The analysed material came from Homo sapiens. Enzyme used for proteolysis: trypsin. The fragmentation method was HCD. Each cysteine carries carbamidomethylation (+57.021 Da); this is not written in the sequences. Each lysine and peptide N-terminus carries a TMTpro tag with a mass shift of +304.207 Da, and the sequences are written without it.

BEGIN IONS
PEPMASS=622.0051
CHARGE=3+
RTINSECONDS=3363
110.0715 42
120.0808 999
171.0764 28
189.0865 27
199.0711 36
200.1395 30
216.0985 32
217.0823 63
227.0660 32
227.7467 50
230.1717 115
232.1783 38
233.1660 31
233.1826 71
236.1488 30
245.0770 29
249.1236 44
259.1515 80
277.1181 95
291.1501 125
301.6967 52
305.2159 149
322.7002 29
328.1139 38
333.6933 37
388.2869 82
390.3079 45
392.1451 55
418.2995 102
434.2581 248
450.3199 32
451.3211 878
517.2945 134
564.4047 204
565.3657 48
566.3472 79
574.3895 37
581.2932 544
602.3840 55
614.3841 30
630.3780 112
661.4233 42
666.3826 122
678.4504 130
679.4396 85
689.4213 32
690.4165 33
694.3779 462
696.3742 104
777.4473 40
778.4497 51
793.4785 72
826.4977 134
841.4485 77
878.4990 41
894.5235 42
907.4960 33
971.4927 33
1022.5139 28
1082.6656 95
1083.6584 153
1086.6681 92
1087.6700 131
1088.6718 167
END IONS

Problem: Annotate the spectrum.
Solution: {"451.32": "y1", "564.40": "y2", "678.45": "y3", "894.52": "y5", "434.26": "b1", "581.29": "b2", "694.38": "b3", "841.45": "b4", "661.42": "y3-NH3", "517.29": "b2-CH4SO", "630.38": "b3-CH4SO", "777.45": "b4-CH4SO", "666.38": "a3", "189.09": "int. DT-CO", "199.07": "int. DT-H2O", "216.10": "int. TN", "217.08": "int. DT", "227.07": "int. ED-H2O", "245.08": "int. ED", "249.12": "int. FE-CO", "277.12": "int. FE", "392.15": "int. FED", "120.08": "immonium F", "305.22": "cleaved tag"}

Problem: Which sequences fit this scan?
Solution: EM(+15.99)IFEDTNLK [99%]

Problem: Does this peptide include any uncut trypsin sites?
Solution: It has none.

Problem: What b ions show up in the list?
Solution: b1, b2, b3 and b4.

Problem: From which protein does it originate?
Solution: Tyrosine-protein phosphatase non-receptor type 1 (PTPN1, P18031), residues 132 to 141.